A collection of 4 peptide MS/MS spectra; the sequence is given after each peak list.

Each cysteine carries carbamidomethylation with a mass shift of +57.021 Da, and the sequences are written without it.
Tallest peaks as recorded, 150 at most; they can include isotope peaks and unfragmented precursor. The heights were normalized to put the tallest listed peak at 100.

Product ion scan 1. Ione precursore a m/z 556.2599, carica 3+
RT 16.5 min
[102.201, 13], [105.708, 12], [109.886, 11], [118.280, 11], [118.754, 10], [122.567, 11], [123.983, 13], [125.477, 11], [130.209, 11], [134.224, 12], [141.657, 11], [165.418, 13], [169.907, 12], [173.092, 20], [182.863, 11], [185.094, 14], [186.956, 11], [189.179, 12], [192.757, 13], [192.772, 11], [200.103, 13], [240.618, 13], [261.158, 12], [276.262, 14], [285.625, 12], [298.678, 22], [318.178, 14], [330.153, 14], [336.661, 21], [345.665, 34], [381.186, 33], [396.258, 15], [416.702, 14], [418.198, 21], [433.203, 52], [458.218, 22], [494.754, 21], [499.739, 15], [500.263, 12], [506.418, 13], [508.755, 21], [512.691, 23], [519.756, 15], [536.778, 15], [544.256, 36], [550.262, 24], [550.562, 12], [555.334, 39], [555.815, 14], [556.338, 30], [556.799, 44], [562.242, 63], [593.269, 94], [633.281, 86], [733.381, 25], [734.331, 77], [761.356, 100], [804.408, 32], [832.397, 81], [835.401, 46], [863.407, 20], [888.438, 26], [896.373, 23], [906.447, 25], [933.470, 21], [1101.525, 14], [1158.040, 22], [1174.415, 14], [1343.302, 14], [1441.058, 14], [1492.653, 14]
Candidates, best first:
* GREYSPAATTAEN[Deamidated]GGGK (confidence 99%)
Fragment assignments: 261.158 (y_3), 318.178 (y_4), 433.203 (y_5), 562.242 (y_6), 633.281 (y_7), 734.331 (y_8), 418.198 (y_9 2+), 593.269 (b_5), 345.665 (b_6 2+), 761.356 (b_7), 381.186 (b_7 2+), 832.397 (b_8), 416.702 (b_8 2+), 122.567 (y_3-NH3 2+), 336.661 (b_6-H2O 2+), 458.218 (b_9-H2O 2+), 544.256 (b_11-H2O 2+), 550.262 (p-H2O 3+), 173.092 (int(AT)), 185.094 (int(SP))

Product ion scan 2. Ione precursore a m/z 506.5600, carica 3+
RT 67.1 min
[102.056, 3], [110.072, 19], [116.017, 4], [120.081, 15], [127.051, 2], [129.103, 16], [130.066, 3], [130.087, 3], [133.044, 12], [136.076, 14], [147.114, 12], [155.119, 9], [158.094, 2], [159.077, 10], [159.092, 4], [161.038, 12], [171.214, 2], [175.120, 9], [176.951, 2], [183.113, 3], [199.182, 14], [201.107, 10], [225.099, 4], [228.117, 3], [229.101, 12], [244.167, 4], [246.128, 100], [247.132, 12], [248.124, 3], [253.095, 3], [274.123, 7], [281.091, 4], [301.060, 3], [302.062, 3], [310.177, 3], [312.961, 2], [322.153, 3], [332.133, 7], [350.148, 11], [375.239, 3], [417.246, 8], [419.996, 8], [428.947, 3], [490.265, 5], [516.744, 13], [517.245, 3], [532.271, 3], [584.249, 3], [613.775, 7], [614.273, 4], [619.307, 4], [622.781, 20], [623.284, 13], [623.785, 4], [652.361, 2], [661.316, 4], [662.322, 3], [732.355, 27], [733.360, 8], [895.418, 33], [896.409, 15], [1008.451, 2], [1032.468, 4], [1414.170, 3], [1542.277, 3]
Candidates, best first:
* CIPN[Deamidated]HYAEDLER (confidence 90%)
Fragment assignments: 175.120 (y_1), 417.246 (y_3), 532.271 (y_4), 661.316 (y_5), 732.355 (y_6), 895.418 (y_7), 1032.468 (y_8), 516.744 (y_8 2+), 622.781 (y_10 2+), 274.123 (b_2), 158.094 (y_1-NH3), 322.153 (y_5-H2O 2+), 613.775 (y_10-H2O 2+), 133.044 (a_1), 246.128 (a_2), 225.099 (int(N[Deamidated]H-CO)), 253.095 (int(N[Deamidated]H)), 350.148 (int(PN[Deamidated]H)), 584.249 (int(PN[Deamidated]HYA)), 102.056 (imm. E), 110.072 (imm. H), 136.076 (imm. Y), 247.132 (a_2 M+1), 517.245 (y_8 2+ M+1), 614.273 (y_10-H2O 2+ M+1), 623.284 (y_10 2+ M+1), 623.785 (y_10 2+ M+2), 662.322 (y_5 M+1), 733.360 (y_6 M+1)

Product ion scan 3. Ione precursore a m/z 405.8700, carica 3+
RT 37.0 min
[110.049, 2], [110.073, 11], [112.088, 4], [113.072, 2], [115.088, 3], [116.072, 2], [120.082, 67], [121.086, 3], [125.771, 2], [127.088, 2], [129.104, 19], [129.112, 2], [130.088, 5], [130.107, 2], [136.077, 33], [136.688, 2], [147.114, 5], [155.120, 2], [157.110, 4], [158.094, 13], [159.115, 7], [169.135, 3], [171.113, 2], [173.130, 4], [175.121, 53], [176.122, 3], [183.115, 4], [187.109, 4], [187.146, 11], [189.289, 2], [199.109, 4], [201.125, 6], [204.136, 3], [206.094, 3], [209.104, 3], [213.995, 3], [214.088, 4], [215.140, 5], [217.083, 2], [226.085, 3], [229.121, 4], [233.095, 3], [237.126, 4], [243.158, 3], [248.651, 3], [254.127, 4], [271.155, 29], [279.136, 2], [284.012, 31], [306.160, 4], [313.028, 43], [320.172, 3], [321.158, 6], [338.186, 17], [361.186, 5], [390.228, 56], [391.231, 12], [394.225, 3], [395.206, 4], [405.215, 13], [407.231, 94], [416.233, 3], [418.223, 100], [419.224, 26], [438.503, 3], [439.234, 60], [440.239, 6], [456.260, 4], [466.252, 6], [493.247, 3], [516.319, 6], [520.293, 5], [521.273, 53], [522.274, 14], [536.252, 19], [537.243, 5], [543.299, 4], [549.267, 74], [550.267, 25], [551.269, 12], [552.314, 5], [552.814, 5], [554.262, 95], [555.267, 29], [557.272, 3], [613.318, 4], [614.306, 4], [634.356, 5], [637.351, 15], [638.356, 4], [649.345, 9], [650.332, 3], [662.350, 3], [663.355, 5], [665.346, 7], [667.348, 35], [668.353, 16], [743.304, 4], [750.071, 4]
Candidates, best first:
* RNFMIDTYR (confidence 99%)
Fragment assignments: 175.121 (y_1), 338.186 (y_2), 439.234 (y_3), 554.262 (y_4), 667.348 (y_5), 271.155 (b_2), 418.223 (b_3), 549.267 (b_4), 662.350 (b_5), 157.110 (y_1-H2O), 158.094 (y_1-NH3), 320.172 (y_2-H2O), 321.158 (y_2-NH3), 536.252 (y_4-H2O), 254.127 (b_2-NH3), 243.158 (a_2), 390.228 (a_3), 521.273 (a_4), 634.356 (a_5), 201.125 (int(ID-CO)), 217.083 (int(DT)), 229.121 (int(ID)), 112.088 (imm. R-NH3), 120.082 (imm. F), 136.077 (imm. Y), 121.086 (imm. F M+1), 176.122 (y_1 M+1), 391.231 (a_3 M+1), 419.224 (b_3 M+1), 440.239 (y_3 M+1), 522.274 (a_4 M+1), 550.267 (b_4 M+1), 551.269 (b_4 M+2), 555.267 (y_4 M+1), 668.353 (y_5 M+1)

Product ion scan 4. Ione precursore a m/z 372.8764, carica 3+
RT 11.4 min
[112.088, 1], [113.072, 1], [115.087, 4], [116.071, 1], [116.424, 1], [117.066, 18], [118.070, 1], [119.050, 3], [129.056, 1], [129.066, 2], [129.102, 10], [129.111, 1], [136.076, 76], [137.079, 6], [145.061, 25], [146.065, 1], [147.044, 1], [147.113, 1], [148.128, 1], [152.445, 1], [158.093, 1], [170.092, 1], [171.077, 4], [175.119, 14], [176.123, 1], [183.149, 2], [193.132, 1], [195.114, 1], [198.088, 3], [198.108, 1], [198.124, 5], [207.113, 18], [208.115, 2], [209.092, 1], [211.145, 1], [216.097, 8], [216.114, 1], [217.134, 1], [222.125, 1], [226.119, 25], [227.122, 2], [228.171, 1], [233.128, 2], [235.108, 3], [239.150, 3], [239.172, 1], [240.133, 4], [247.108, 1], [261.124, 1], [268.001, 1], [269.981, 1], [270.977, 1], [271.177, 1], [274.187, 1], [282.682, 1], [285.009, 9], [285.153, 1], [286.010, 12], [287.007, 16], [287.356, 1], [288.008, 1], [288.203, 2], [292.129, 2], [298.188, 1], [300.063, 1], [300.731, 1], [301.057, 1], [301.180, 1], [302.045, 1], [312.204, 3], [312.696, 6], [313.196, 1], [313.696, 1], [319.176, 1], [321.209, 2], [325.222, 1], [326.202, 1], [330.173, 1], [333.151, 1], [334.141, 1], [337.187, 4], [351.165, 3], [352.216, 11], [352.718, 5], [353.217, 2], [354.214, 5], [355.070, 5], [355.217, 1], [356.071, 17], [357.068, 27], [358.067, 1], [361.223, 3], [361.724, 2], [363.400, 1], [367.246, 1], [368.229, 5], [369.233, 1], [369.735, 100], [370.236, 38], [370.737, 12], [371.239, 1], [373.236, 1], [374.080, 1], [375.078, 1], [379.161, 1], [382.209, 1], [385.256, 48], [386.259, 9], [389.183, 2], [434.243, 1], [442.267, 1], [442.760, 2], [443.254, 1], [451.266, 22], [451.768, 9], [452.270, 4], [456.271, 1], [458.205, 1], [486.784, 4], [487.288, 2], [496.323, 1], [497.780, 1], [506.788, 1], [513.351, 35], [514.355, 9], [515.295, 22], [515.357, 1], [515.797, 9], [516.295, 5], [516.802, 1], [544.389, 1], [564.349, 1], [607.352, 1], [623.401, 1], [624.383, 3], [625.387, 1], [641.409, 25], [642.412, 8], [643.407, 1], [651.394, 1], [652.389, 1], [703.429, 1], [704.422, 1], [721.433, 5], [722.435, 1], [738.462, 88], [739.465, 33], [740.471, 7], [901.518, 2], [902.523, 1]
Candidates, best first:
* SGAYPQKPLR (confidence 99%)
Fragment assignments: 175.119 (y_1), 288.203 (y_2), 385.256 (y_3), 193.132 (y_3 2+), 513.351 (y_4), 641.409 (y_5), 321.209 (y_5 2+), 738.462 (y_6), 369.735 (y_6 2+), 901.518 (y_7), 451.266 (y_7 2+), 301.180 (y_7 3+), 486.784 (y_8 2+), 515.295 (y_9 2+), 145.061 (b_2), 216.097 (b_3), 379.161 (b_4), 158.093 (y_1-NH3), 271.177 (y_2-NH3), 367.246 (y_3-H2O), 368.229 (y_3-NH3), 496.323 (y_4-NH3), 624.383 (y_5-NH3), 312.696 (y_5-NH3 2+), 721.433 (y_6-NH3), 361.223 (y_6-NH3 2+), 506.788 (y_9-NH3 2+), 198.088 (b_3-H2O), 458.205 (b_5-H2O), 117.066 (a_2), 351.165 (a_4), 129.066 (int(GA)), 183.149 (int(PL-CO)), 198.124 (int(PQ-CO)), 207.113 (int(AY-CO)), 211.145 (int(PL)), 226.119 (int(PQ)), 233.128 (int(YP-CO)), 235.108 (int(AY)), 261.124 (int(YP)), 292.129 (int(GAY)), 354.214 (int(PQK)), 389.183 (int(YPQ)), 564.349 (int(PQKPL)), 112.088 (imm. R-NH3), 136.076 (imm. Y), 118.070 (a_2 M+1), 137.079 (imm. Y M+1), 146.065 (b_2 M+1), 176.123 (y_1 M+1), 208.115 (int(AY-CO) M+1), 227.122 (int(PQ) M+1), 313.196 (y_5-NH3 2+ M+1), 313.696 (y_5-NH3 2+ M+2), 355.217 (int(PQK) M+1), 361.724 (y_6-NH3 2+ M+1), 369.233 (y_3-NH3 M+1), 370.236 (y_6 2+ M+1), 370.737 (y_6 2+ M+2), 371.239 (y_6 2+ M+3), 386.259 (y_3 M+1), 451.768 (y_7 2+ M+1), 452.270 (y_7 2+ M+2), 487.288 (y_8 2+ M+1), 514.355 (y_4 M+1), 515.357 (y_4 M+2), 515.797 (y_9 2+ M+1), 516.295 (y_9 2+ M+2), 625.387 (y_5-NH3 M+1), 642.412 (y_5 M+1), 722.435 (y_6-NH3 M+1), 739.465 (y_6 M+1), 740.471 (y_6 M+2), 902.523 (y_7 M+1)

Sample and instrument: The sample derives from Homo sapiens. For these spectra the fragmentation method was HCD.